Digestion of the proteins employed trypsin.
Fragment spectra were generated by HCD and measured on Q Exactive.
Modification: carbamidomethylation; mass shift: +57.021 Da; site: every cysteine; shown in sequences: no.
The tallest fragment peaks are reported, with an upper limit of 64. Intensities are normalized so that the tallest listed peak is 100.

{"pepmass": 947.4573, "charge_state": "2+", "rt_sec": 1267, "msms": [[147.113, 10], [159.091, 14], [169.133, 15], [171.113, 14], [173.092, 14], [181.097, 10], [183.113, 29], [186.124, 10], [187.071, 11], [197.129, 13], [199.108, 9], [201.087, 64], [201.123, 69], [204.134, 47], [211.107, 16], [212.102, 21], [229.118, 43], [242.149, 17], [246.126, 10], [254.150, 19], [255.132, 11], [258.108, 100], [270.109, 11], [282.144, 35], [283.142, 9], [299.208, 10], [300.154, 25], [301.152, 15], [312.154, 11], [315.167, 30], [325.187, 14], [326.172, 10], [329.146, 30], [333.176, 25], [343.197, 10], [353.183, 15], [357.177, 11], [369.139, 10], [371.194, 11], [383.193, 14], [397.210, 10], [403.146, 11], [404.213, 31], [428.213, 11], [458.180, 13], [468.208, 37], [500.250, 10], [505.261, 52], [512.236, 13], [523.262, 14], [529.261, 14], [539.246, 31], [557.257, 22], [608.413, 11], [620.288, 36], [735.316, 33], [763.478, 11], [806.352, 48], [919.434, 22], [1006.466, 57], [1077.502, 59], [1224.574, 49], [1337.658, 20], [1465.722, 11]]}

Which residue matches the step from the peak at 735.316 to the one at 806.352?
Delta = 71.036; match: alanine (A) (residue mass 71.037).

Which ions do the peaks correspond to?
147.113 y1 +K, 204.134 y2 +G, 333.176 y3 +E, 404.213 y4 +A, 505.261 y5 +T, 620.288 y6 +D, 735.316 y7 +D, 806.352 y8 +A, 919.434 y9 +L, 1006.466 y10 +S, 1077.502 y11 +A, 1224.574 y12 +F, 1337.658 y13 +L, 1465.722 y15 +GA, 229.118 b2 +EV, 300.154 b3 +A, 557.257 b6 +EGA, 186.124 y2-H2O, 315.167 y3-H2O, 211.107 b2-H2O, 282.144 b3-H2O, 468.208 b5-H2O, 201.123 a2, 529.261 a6, 171.113 internal VA, 173.092 internal TA, 187.071 internal EG, 201.087 internal AE, 242.149 internal GAL, 258.108 internal AEG, 329.146 internal AEGA, 343.197 internal ASLA, 357.177 internal VAEG, 371.194 internal EGAL, 403.146 internal ADDT

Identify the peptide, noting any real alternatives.
EVAEGALFASLADDTAEGK (confident)

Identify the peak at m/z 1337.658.
The peak at m/z 1337.658 is assigned to y13, which represents the last 13 residues (LFASLADDTAEGK), charge 1+.

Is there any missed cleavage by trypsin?
None.

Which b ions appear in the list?
b2, b3 and b6.

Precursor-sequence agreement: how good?
Calc. m/z 947.4575, error -0.2 ppm.